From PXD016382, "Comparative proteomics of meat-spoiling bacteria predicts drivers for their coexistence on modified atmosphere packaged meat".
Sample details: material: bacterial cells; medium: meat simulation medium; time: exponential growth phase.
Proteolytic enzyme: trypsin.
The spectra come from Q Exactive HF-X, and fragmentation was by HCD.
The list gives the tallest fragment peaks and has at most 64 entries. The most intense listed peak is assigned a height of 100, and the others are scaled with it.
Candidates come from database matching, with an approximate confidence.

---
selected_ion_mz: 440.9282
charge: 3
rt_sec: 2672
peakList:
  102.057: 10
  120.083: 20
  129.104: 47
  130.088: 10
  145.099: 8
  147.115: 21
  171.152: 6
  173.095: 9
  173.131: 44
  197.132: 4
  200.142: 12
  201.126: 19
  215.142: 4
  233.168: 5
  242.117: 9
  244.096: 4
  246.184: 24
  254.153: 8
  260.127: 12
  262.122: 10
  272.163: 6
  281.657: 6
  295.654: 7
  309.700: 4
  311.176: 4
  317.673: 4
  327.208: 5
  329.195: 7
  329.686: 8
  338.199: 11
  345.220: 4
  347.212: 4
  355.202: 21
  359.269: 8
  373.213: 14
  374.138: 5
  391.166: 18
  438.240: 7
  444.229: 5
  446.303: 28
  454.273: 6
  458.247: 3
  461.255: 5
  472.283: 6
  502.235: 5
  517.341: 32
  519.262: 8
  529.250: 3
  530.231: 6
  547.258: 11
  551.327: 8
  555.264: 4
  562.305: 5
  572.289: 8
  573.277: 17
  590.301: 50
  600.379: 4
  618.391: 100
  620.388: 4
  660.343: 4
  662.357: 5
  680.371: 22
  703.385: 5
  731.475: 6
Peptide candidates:
#1 AKFNEITASLVK: 0.99
Calculated mass: 1319.7449 Da
Explained intensity: 78%
Backbone bonds with an ion: 10 of 11
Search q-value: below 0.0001
Stretches of unproven order: A1-K2
Peak labels: y1 +K = 147.115 | y2 +V = 246.184 | y3 +L = 359.269 | y4 +S = 446.303 | y5 +A = 517.341 | y6 +T = 618.391 | y6^2+ = 309.700 | y7 +I = 731.475 | b2 +AK = 200.142 | b3 +F = 347.212 | b4 +N = 461.255 | b5 +E = 590.301 | b5^2+ = 295.654 | b6 +I = 703.385 | b8^2+ +TA = 438.240 | y1-H2O = 129.104 | y1-NH3 = 130.088 | y4-NH3^2+ = 215.142 | y6-H2O = 600.379 | b4-NH3 = 444.229 | b5-H2O = 572.289 | b5-NH3 = 573.277 | a5 = 562.305 | internal TA-CO = 145.099 | internal TA = 173.095 | internal SL-CO = 173.131 | internal SL = 201.126 | internal TAS-H2O = 242.117 | internal NE = 244.096 | internal ASL-H2O = 254.153 | internal TAS = 260.127 | internal FN = 262.122 | internal ASL = 272.163 | internal ITAS = 373.213 | internal FNE = 391.166 | internal KFNE = 519.262 | Imm-E = 102.057 | Imm-F = 120.083